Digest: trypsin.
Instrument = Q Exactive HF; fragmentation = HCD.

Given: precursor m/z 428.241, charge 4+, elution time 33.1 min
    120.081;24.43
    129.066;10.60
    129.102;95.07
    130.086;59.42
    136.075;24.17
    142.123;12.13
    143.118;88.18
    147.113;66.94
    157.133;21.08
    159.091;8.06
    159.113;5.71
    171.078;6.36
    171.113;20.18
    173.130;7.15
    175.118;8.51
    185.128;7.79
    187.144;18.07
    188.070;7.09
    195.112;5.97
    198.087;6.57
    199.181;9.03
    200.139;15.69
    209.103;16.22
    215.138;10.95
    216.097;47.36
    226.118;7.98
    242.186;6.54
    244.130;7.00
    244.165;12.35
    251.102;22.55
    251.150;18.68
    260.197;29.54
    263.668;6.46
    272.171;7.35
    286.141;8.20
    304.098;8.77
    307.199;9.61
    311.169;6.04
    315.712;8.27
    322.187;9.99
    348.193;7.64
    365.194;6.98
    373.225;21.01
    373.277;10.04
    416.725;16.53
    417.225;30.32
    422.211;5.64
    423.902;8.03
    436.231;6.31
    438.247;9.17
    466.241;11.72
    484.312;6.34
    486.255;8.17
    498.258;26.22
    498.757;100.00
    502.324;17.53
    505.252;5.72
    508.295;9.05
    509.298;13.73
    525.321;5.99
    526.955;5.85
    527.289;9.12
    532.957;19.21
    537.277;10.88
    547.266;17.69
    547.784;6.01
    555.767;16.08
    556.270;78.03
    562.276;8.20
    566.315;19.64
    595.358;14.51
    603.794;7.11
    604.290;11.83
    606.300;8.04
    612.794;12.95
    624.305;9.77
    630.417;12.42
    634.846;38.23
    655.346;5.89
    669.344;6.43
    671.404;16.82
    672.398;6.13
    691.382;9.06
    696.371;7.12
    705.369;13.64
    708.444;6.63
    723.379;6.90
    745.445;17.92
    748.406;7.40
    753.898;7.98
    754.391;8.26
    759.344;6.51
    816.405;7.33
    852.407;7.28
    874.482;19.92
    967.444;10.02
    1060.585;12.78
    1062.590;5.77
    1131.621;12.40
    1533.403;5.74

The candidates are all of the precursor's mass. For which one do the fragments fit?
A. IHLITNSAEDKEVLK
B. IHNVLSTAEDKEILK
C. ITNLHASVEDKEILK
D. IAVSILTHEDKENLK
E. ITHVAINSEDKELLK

(C)
b and y ions that find a matching peak: 6 for A, 14 for B, 18 for C, 5 for D and 14 for E.

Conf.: 0.99
Assignments: y_1 at 147.113; y_2 at 260.197; y_3 at 373.277; y_3^2+ at 187.144; y_4 at 502.324; y_5 at 630.417; y_5^2+ at 315.712; y_6 at 745.445; y_6^2+ at 373.225; y_7 at 874.482; y_9 at 1060.585; y_10 at 1131.621; y_10^2+ at 566.315; y_11^2+ at 634.846; y_12^2+ at 691.382; y_13^2+ at 748.406; y_14^3+ at 532.957; b_2 at 215.138; y_1-18 at 129.102; y_1-17 at 130.086; y_2-18 at 242.186; y_4-18 at 484.312; y_5-17^2+ at 307.199; b_3-18 at 311.169; int(LHA) at 322.187; int(NLH) at 365.194; int(NLHA) at 436.231; int(TNLH) at 466.241; int(DKEI) at 486.255